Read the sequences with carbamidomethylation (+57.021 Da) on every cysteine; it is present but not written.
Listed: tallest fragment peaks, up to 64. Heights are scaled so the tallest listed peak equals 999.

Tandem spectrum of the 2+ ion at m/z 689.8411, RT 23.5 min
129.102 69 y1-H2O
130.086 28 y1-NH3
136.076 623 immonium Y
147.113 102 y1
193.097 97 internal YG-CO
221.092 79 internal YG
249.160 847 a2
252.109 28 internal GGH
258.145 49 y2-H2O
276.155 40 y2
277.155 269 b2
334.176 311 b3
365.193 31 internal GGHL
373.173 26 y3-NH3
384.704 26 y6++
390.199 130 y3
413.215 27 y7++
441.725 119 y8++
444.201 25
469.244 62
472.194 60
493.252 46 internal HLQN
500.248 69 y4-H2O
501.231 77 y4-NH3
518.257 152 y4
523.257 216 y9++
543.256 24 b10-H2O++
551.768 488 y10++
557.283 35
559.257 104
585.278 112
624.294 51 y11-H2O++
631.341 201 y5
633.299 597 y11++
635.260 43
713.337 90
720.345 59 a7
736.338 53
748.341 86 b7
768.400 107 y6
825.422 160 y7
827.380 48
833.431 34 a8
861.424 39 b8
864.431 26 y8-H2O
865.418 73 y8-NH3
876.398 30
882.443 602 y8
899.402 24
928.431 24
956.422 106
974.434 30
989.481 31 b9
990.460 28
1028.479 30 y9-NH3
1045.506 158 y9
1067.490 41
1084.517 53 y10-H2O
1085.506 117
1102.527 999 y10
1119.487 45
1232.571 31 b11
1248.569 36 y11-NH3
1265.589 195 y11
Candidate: IYGYGGHLQNEK
ID confidence: confident, 99%
Other candidates: n/a
PTMs: none
Monoisotopic mass: 1377.6677 Da
Precursor error: -0.0 ppm
Matched intensity: 87%
Bonds covered: 11 of 11
Neutral mass: 1377.668 Da

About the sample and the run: Sample species: Prevotella intermedia ATCC 25611 = DSM 20706. Sample details: strain: ATCC 25611. Proteolytic enzyme: trypsin. Data acquired on Orbitrap Fusion Lumos.